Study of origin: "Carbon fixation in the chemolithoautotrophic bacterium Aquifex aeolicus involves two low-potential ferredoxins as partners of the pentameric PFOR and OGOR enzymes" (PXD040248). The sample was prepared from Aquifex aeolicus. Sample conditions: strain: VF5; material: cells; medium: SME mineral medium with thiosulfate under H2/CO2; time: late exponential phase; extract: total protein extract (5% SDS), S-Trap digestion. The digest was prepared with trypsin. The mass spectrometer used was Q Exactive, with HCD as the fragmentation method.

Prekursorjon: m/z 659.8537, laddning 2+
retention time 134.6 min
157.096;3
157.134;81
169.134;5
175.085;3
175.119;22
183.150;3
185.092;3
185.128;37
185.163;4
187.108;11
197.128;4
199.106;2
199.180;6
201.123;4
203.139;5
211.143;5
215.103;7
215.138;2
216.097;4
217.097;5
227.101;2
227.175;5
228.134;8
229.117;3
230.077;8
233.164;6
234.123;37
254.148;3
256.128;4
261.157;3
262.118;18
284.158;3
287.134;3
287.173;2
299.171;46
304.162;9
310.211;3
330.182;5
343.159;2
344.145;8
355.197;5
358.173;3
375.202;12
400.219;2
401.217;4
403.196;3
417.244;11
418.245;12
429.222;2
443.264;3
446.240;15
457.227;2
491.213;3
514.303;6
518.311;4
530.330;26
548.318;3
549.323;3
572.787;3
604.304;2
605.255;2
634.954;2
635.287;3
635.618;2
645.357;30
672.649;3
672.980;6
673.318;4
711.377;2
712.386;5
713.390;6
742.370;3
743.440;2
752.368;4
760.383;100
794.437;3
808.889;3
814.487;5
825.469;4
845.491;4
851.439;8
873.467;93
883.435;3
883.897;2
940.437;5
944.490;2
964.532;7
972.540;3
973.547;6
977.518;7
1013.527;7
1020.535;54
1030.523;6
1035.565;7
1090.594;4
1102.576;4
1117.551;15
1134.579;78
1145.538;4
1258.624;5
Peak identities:
ion	m/z
y1	175.119
y2	304.162
y3	417.244
y4	530.330
y5	645.357
y6	760.383
y7	873.467
y8	1020.535
y9	1134.579
b2	185.128
b3	299.171
b4	446.240
y2-NH3	287.134
y3-NH3	400.219
y6-H2O	742.370
y9-NH3	1117.551
a2	157.134
a4	418.245
int. II-CO	199.180
int. ID-CO	201.123
int. II	227.175
int. IN	228.134
int. ID	229.117
int. NF-CO	234.123
int. NF	262.118
int. IDD	344.145
int. INF	375.202
int. IDDI	457.227
int. FIDD	491.213
Top candidate: AINFIDDIIER (0.99)
Elemental formula: C59H95N15O19; Error: -0.0 ppm; Share of listed intensity explained: 72%; Bonds covered: 9 of 10; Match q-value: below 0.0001; Source protein: Type 2 topoisomerase subunit A (gyrA, O67108); Species: Aquifex aeolicus; Precursor neutral mass: 1317.693 Da